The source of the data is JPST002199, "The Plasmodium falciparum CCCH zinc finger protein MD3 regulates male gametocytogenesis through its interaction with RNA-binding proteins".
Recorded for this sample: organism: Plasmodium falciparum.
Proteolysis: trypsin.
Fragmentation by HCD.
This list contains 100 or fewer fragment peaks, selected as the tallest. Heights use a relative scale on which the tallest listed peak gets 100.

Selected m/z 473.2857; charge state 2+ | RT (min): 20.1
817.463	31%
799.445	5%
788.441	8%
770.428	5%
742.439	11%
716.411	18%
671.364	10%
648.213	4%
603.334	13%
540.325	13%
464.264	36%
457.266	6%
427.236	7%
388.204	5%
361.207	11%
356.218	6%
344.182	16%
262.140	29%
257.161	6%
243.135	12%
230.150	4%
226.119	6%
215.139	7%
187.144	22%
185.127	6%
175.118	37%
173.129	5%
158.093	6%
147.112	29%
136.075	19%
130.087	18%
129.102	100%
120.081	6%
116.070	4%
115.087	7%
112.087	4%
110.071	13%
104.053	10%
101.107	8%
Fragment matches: y1 at 147.112, y2 at 262.140, y3 at 361.207, y5 at 603.334, y6 at 716.411, y7 at 817.463, b2 at 230.150, b7 at 799.445, y1-H2O at 129.102, y1-NH3 at 130.087, y3-NH3 at 344.182, y4-NH3 at 457.266, a1 at 101.107, int IEL at 356.218
Suggested sequence: KTIELVDK
Est. probability: 0.99
Next best: none
PTMs: none
Explained intensity: 52%
Cleavages seen: 6 of 7
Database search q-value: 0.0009
Residues whose order the peaks leave open: E4-L5